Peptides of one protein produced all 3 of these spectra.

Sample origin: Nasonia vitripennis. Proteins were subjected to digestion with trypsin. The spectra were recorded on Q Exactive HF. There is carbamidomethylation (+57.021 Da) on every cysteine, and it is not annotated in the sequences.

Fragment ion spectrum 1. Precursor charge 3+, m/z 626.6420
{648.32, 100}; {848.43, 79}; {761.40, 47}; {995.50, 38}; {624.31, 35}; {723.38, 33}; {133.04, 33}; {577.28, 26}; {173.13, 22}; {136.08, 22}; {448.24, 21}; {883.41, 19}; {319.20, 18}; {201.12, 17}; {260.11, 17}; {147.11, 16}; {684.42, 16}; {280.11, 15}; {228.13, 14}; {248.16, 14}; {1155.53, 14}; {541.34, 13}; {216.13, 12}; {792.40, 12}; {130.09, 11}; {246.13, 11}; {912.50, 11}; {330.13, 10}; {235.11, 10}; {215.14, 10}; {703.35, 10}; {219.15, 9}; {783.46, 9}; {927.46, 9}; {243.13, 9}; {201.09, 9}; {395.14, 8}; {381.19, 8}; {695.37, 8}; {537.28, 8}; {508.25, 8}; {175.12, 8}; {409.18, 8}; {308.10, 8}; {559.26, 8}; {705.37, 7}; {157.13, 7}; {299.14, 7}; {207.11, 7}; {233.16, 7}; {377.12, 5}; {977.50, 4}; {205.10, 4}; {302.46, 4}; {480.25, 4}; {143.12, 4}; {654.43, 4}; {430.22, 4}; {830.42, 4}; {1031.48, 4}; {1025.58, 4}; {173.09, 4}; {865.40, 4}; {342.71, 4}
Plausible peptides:
1) SKGFGFVCFSLAEEATK (secure)
Peak identities:
{648.32, 100} [y6]; {848.43, 79} [y8]; {761.40, 47} [y7]; {995.50, 38} [y9]; {624.31, 35} [b6]; {723.38, 33} [b7]; {133.04, 33} [immonium C(cam)]; {577.28, 26} [y5]; {173.13, 22} [int(SL-CO)]; {136.08, 22} [?]; {448.24, 21} [y4]; {883.41, 19} [b8]; {319.20, 18} [y3]; {201.12, 17} [int(SL)]; {260.11, 17} [int(VC)]; {147.11, 16} [y1]; {684.42, 16} [?]; {280.11, 15} [int(CF-CO)]; {228.13, 14} [?]; {248.16, 14} [y2]; {1155.53, 14} [y10]; {541.34, 13} [?]; {216.13, 12} [b2]; {792.40, 12} [?]; {130.09, 11} [y1-NH3]; {246.13, 11} [?]; {912.50, 11} [?]; {330.13, 10} [int(AEE)]; {235.11, 10} [int(FS)]; {215.14, 10} [?]; {703.35, 10} [?]; {219.15, 9} [?]; {783.46, 9} [?]; {927.46, 9} [?]; {243.13, 9} [?]; {201.09, 9} [int(AE)]; {395.14, 8} [int(CFS)]; {381.19, 8} [?]; {695.37, 8} [?]; {537.28, 8} [?]; {508.25, 8} [?]; {175.12, 8} [?]; {409.18, 8} [?]; {308.10, 8} [int(CF)]; {559.26, 8} [b10^2]; {705.37, 7} [b7-H2O]; {157.13, 7} [?]; {299.14, 7} [?]; {207.11, 7} [int(FS-CO)]; {233.16, 7} [?]; {377.12, 5} [int(CFS-H2O)]; {977.50, 4} [y9-H2O]; {205.10, 4} [int(GF)]; {302.46, 4} [?]; {480.25, 4} [?]; {143.12, 4} [?]; {654.43, 4} [?]; {430.22, 4} [y4-H2O]; {830.42, 4} [y8-H2O]; {1031.48, 4} [?]; {1025.58, 4} [?]; {173.09, 4} [int(AT)]; {865.40, 4} [b8-H2O]; {342.71, 4} [?]

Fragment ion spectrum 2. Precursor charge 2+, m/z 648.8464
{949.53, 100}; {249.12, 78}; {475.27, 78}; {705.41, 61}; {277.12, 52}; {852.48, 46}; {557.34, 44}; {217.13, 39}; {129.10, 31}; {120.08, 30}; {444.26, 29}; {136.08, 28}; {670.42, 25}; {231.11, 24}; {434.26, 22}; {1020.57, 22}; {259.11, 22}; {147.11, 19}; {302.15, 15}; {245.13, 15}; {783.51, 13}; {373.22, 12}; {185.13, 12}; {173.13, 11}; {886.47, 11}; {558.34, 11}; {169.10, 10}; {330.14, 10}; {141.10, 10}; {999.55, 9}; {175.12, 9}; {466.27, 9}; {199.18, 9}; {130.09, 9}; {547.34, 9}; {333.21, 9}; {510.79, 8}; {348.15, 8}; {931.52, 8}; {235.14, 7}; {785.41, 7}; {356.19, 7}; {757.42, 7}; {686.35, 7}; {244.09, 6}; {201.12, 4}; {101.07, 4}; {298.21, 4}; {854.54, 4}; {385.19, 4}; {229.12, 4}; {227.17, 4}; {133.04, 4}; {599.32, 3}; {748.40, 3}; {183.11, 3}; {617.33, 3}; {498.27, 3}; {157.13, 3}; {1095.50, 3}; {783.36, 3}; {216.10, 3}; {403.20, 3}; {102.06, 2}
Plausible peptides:
1) EFAPFGTITSVK (secure)
Peak identities:
{949.53, 100} [y9]; {249.12, 78} [a2]; {475.27, 78} [y9^2]; {705.41, 61} [y7]; {277.12, 52} [b2]; {852.48, 46} [y8]; {557.34, 44} [?]; {217.13, 39} [int(PF-CO)]; {129.10, 31} [y1-H2O]; {120.08, 30} [immonium F]; {444.26, 29} [?]; {136.08, 28} [?]; {670.42, 25} [?]; {231.11, 24} [?]; {434.26, 22} [y4]; {1020.57, 22} [y10]; {259.11, 22} [b2-H2O]; {147.11, 19} [y1]; {302.15, 15} [int(PFG)]; {245.13, 15} [int(PF)]; {783.51, 13} [?]; {373.22, 12} [?]; {185.13, 12} [?]; {173.13, 11} [?]; {886.47, 11} [?]; {558.34, 11} [?]; {169.10, 10} [int(AP)]; {330.14, 10} [b3-H2O]; {141.10, 10} [int(AP-CO)]; {999.55, 9} [?]; {175.12, 9} [?]; {466.27, 9} [y9-H2O^2]; {199.18, 9} [?]; {130.09, 9} [y1-NH3]; {547.34, 9} [y5]; {333.21, 9} [y3]; {510.79, 8} [y10^2]; {348.15, 8} [b3]; {931.52, 8} [y9-H2O]; {235.14, 7} [?]; {785.41, 7} [?]; {356.19, 7} [?]; {757.42, 7} [?]; {686.35, 7} [?]; {244.09, 6} [?]; {201.12, 4} [?]; {101.07, 4} [?]; {298.21, 4} [?]; {854.54, 4} [?]; {385.19, 4} [?]; {229.12, 4} [?]; {227.17, 4} [?]; {133.04, 4} [?]; {599.32, 3} [?]; {748.40, 3} [?]; {183.11, 3} [?]; {617.33, 3} [int(PFGTIT)]; {498.27, 3} [?]; {157.13, 3} [?]; {1095.50, 3} [?]; {783.36, 3} [?]; {216.10, 3} [?]; {403.20, 3} [int(PFGT)]; {102.06, 2} [a1]

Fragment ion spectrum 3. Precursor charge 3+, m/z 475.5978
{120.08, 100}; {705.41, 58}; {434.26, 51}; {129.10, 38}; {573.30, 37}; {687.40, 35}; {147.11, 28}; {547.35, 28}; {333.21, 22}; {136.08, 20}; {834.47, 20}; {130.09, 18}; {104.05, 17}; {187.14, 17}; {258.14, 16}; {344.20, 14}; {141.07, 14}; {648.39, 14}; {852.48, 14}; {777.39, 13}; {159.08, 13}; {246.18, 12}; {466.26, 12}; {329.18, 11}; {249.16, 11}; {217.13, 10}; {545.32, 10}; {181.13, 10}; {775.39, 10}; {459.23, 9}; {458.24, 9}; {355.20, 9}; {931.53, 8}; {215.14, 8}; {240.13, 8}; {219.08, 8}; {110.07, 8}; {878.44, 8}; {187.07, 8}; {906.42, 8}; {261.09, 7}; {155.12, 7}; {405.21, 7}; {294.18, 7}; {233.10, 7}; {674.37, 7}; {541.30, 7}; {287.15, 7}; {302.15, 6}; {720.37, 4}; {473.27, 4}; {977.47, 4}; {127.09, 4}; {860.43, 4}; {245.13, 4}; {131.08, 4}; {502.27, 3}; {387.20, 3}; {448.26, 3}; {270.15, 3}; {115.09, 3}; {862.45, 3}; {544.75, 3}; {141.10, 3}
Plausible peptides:
1) KEFAPFGTITSVK (secure)
Peak identities:
{120.08, 100} [immonium F]; {705.41, 58} [y7]; {434.26, 51} [y4]; {129.10, 38} [y1-H2O]; {573.30, 37} [b5]; {687.40, 35} [y7-H2O]; {147.11, 28} [y1]; {547.35, 28} [y5]; {333.21, 22} [y3]; {136.08, 20} [?]; {834.47, 20} [y8-H2O]; {130.09, 18} [y1-NH3]; {104.05, 17} [?]; {187.14, 17} [int(TI-CO)]; {258.14, 16} [b2]; {344.20, 14} [y7-H2O^2]; {141.07, 14} [int(GT-H2O)]; {648.39, 14} [y6]; {852.48, 14} [y8]; {777.39, 13} [b7]; {159.08, 13} [int(GT)]; {246.18, 12} [y2]; {466.26, 12} [y9-H2O^2]; {329.18, 11} [?]; {249.16, 11} [?]; {217.13, 10} [int(PF-CO)]; {545.32, 10} [?]; {181.13, 10} [?]; {775.39, 10} [?]; {459.23, 9} [b4-NH3]; {458.24, 9} [b4-H2O]; {355.20, 9} [?]; {931.53, 8} [y9-H2O]; {215.14, 8} [int(TI)]; {240.13, 8} [b2-H2O]; {219.08, 8} [?]; {110.07, 8} [?]; {878.44, 8} [b8]; {187.07, 8} [?]; {906.42, 8} [?]; {261.09, 7} [?]; {155.12, 7} [?]; {405.21, 7} [b3]; {294.18, 7} [?]; {233.10, 7} [?]; {674.37, 7} [?]; {541.30, 7} [?]; {287.15, 7} [b5^2]; {302.15, 6} [int(PFG)]; {720.37, 4} [b6]; {473.27, 4} [?]; {977.47, 4} [?]; {127.09, 4} [?]; {860.43, 4} [b8-H2O]; {245.13, 4} [int(PF)]; {131.08, 4} [int(GT-CO)]; {502.27, 3} [?]; {387.20, 3} [b3-H2O]; {448.26, 3} [?]; {270.15, 3} [?]; {115.09, 3} [?]; {862.45, 3} [?]; {544.75, 3} [?]; {141.10, 3} [?]

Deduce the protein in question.
Polyadenylate-binding protein (100113726, A0A7M7J6Q0).

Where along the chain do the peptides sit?
KEFAPFGTITSVK (314-326), EFAPFGTITSVK (315-326), SKGFGFVCFSLAEEATK (334-350).

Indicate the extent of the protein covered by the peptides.
The coverage comes to 30 of 627 residues, or 5%.